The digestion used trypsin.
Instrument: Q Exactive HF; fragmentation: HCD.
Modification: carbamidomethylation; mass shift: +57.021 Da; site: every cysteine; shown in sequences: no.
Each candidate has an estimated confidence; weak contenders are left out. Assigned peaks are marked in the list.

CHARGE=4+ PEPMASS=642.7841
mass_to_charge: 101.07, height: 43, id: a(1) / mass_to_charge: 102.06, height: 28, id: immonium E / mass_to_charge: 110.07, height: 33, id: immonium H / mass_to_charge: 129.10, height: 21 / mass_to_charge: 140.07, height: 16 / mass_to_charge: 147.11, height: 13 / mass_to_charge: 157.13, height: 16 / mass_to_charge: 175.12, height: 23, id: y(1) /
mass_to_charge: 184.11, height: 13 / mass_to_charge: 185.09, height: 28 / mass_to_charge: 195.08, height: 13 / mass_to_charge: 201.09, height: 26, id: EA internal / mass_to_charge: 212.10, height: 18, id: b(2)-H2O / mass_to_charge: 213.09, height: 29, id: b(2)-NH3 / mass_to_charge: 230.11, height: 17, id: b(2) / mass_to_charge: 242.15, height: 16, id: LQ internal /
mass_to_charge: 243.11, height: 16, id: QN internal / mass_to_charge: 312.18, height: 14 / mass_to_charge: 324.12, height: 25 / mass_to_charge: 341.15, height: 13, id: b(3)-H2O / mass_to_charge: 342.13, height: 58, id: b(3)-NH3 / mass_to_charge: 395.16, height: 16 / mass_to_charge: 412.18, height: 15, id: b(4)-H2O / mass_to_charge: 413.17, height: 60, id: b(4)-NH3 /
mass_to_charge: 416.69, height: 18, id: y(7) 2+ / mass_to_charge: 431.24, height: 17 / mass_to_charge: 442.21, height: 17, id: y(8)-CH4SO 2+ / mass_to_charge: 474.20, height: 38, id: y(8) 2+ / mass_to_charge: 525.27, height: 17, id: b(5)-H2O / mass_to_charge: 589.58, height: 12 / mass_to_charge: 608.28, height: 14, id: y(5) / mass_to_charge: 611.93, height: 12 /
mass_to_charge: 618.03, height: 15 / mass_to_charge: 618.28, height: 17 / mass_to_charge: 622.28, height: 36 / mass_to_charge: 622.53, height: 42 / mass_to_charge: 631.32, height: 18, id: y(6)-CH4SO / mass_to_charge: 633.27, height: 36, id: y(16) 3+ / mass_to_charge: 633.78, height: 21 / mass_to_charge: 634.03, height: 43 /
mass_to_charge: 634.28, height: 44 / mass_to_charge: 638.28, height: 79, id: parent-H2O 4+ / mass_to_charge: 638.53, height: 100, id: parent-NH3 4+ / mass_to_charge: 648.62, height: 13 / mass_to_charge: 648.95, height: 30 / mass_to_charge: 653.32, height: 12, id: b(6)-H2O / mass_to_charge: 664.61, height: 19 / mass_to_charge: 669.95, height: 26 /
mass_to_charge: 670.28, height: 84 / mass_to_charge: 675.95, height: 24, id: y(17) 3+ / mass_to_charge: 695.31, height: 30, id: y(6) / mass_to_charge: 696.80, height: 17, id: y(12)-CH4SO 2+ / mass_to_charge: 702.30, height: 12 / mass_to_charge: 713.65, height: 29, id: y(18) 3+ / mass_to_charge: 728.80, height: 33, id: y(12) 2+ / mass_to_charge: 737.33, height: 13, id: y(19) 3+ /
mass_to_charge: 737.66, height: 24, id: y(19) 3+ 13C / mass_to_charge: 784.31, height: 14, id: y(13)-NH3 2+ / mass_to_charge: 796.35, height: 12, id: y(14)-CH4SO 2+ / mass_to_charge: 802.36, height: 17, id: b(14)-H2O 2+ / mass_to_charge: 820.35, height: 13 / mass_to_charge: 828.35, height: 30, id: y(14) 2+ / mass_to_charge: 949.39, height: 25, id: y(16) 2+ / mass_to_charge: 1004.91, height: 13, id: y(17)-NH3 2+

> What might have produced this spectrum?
{"QTEALQNQAQHQEDDHSQM(ox)GTR": "near certain"}

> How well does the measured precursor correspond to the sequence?
A theoretical m/z of 642.7837 puts the error at +0.7 ppm.